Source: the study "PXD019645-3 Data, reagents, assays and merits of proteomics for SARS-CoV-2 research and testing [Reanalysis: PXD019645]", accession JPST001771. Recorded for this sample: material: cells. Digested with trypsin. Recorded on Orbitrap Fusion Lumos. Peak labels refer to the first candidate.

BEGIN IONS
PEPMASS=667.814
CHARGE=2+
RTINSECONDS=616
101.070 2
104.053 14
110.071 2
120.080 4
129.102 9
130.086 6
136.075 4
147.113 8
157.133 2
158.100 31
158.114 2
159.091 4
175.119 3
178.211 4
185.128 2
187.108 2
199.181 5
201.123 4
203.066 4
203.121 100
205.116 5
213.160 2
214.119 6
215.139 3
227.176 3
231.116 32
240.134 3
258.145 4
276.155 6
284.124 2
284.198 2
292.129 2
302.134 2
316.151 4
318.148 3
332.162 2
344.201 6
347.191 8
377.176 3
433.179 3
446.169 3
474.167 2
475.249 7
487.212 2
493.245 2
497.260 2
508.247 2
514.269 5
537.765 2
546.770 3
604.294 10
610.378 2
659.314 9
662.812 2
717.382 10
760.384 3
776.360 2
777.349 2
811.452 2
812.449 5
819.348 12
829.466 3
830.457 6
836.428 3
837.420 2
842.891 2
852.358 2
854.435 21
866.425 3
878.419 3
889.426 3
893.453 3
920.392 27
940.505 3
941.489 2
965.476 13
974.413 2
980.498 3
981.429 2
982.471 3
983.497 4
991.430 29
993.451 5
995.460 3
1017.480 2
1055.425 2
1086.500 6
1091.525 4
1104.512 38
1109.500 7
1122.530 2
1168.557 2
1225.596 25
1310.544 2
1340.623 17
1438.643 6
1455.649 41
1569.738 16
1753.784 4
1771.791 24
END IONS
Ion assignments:
mz,ion
175.12,y1
659.31,y5
819.35,y6
920.39,y7
991.43,y8
1104.51,y9
231.12,b2
344.20,b3
487.21,y8-H2O^2
1086.50,y9-H2O
203.12,a2
284.20,internal VLA
104.05,imm M
120.08,imm F
136.08,imm Y
Matches:
1. MVLATC(+57.02)SSYFR (firm, 99%)
Mods: carbamidomethylation on C6 | Chemical formula: C58H91N15O17S2 | Calculated monoisotopic mass: 1333.6159 Da | Explained intensity: 39% | Bonds covered: 6 of 10 | Neutral mass: 1333.613 Da